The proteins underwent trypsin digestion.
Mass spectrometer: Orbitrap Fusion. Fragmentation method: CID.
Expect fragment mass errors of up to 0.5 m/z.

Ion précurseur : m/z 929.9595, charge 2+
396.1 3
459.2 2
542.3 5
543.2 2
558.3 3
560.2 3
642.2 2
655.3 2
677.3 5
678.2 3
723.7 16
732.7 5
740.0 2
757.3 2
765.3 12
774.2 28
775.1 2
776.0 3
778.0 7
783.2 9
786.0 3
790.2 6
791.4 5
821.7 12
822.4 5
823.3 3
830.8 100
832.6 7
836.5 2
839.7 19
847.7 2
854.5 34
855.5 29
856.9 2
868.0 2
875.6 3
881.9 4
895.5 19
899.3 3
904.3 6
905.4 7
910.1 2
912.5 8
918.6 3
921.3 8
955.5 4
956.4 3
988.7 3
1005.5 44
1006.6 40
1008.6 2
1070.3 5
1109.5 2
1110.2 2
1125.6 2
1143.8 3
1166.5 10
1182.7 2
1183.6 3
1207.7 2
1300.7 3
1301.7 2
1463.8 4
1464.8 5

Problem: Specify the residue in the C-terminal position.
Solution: Tyrosine (Y)

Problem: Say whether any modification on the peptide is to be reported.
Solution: Yes, specifically a TMT 6/10/11-plex tag on the N-terminus.

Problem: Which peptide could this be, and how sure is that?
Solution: (tmt)-NDSMLNTPPTYTIY
Conf.: confident, 99%

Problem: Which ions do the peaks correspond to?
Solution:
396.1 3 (y3)
459.2 2 (b2)
542.3 5 (none)
543.2 2 (none)
558.3 3 (none)
560.2 3 (none)
642.2 2 (y5-18)
655.3 2 (none)
677.3 5 (b4)
678.2 3 (b4 iso1)
723.7 16 (none)
732.7 5 (none)
740.0 2 (none)
757.3 2 (y6)
765.3 12 (none)
774.2 28 (none)
775.1 2 (none)
776.0 3 (none)
778.0 7 (none)
783.2 9 (none)
786.0 3 (none)
790.2 6 (b5)
791.4 5 (none)
821.7 12 (none)
822.4 5 (none)
823.3 3 (none)
830.8 100 (none)
832.6 7 (none)
836.5 2 (y7-18)
839.7 19 (none)
847.7 2 (none)
854.5 34 (y7)
855.5 29 (none)
856.9 2 (none)
868.0 2 (none)
875.6 3 (none)
881.9 4 (none)
895.5 19 (none)
899.3 3 (none)
904.3 6 (b6)
905.4 7 (none)
910.1 2 (none)
912.5 8 (none)
918.6 3 (none)
921.3 8 (none)
955.5 4 (y8)
956.4 3 (none)
988.7 3 (none)
1005.5 44 (b7)
1006.6 40 (none)
1008.6 2 (none)
1070.3 5 (none)
1109.5 2 (none)
1110.2 2 (none)
1125.6 2 (none)
1143.8 3 (none)
1166.5 10 (none)
1182.7 2 (none)
1183.6 3 (none)
1207.7 2 (none)
1300.7 3 (b10)
1301.7 2 (b10 iso1)
1463.8 4 (b11)
1464.8 5 (none)

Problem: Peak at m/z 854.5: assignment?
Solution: m/z 854.5 corresponds to y7, i.e. the last 7 residues (PPTYTIY), charge 1+.

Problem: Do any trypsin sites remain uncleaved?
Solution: No missed cleavages.

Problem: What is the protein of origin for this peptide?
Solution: Phosphoserine aminotransferase (PAPYR_1542, A0ABQ8URU9), residues 240 to 253.

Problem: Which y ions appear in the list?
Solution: y3, y6, y7 and y8.